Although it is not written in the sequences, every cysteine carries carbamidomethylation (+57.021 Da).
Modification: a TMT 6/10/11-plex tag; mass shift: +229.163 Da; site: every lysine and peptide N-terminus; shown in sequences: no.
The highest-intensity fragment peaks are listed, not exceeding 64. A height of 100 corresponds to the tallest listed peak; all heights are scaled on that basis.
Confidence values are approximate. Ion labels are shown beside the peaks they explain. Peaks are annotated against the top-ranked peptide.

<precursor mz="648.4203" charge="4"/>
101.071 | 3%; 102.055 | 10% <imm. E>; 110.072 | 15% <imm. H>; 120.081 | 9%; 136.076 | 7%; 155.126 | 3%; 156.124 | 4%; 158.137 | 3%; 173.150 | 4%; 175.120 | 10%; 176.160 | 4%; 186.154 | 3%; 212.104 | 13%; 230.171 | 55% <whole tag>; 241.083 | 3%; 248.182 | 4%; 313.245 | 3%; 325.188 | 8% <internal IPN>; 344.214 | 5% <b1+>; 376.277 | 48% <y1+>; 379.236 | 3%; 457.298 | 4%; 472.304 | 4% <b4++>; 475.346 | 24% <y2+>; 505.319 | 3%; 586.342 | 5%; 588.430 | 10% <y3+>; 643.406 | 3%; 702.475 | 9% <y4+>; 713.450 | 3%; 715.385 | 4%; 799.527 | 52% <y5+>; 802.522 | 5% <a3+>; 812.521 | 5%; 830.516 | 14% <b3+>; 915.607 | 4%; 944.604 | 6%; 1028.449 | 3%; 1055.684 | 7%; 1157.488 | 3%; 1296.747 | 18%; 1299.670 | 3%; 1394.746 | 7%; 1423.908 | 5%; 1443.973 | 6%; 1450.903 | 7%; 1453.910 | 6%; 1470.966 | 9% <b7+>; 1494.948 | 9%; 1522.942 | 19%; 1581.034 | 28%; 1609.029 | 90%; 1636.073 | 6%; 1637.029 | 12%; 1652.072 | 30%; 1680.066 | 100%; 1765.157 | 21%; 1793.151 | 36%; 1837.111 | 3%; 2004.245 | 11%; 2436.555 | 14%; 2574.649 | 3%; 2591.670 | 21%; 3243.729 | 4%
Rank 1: NKELIGKHAIPNLVK, firm
Modifications: only the fixed ones | Error: +0.6 ppm | Protein's organism: Homo sapiens | Measured neutral mass: 2589.652 Da

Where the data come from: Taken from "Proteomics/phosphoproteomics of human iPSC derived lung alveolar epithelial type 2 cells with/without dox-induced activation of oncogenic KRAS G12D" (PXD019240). Sample source (organism): Homo sapiens. Conditions of this sample: strain: iPSC line with NKX2-1 GFP and SFTPC tdTomato reporters; material: iPSC-derived alveolar epithelial type 2 cells; genotype: doxycycline-inducible KRAS G12D in AAVS1; extract: whole proteome; tmt mix: doxycycline vs vehicle. Digest: trypsin. Instrument used: Q Exactive HF-X. Peaks come from MaxQuant's processed lists, in which most multiply charged fragments are given as 1+.